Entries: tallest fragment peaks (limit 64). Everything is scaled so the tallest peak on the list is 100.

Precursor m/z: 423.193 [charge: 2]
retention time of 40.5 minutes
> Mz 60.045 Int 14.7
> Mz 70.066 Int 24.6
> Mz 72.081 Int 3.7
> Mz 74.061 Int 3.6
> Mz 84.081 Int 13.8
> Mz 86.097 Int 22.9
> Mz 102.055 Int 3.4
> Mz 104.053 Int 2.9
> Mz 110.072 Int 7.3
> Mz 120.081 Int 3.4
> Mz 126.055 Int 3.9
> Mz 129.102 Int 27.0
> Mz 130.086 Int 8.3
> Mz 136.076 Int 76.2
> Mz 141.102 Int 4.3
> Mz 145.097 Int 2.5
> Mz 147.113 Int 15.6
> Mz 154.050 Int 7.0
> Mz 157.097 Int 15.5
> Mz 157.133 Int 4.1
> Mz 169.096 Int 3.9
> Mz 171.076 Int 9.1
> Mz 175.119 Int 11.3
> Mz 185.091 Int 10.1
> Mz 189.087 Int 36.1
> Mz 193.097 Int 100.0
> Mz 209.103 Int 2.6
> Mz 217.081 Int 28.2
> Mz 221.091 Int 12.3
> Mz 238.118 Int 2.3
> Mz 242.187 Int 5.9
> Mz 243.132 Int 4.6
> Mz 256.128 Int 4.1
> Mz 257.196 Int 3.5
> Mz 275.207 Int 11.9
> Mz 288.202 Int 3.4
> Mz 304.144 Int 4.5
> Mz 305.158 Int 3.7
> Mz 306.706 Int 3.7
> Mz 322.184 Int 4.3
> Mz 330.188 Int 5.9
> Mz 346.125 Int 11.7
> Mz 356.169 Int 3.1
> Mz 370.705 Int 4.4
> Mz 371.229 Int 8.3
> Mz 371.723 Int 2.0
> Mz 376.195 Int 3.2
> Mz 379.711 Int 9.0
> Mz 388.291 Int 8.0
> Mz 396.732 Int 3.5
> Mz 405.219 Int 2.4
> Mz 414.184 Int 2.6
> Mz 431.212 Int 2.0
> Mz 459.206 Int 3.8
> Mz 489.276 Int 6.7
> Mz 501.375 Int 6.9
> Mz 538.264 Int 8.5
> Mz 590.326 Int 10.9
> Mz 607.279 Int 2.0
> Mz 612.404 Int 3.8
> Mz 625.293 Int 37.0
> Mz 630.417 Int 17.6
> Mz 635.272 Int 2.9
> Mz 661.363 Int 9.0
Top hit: GYSDTFR 0.98
Formula: C37H52N10O13
Intensity explained: 41%
Bond coverage: 4 of 6
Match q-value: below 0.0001
Observed mass: 844.371 Da
Order not fixed by the main ion series: G1-Y2, D4-T5
Peak assignments:
* 60.045 = immonium S
* 74.061 = immonium T
* 120.081 = immonium F
* 136.076 = immonium Y
* 175.119 = y1+
* 193.097 = a2+
* 221.091 = b2+
* 304.144 = y5-H2O++
* 305.158 = y2-NH3+
* 322.184 = y2+
* 405.219 = y3-H2O+
* 414.184 = precursor-H2O++
* 538.264 = y4+
* 607.279 = y5-H2O+
* 625.293 = y5+

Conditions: The sample was taken from Bacillus atrophaeus ATCC 9372. Recorded for this sample: strain: ATCC 9372; material: spores; extract: SDS-PAGE single band, trypsin digest. For digestion, trypsin was used. The peptides were measured on Q Exactive HF.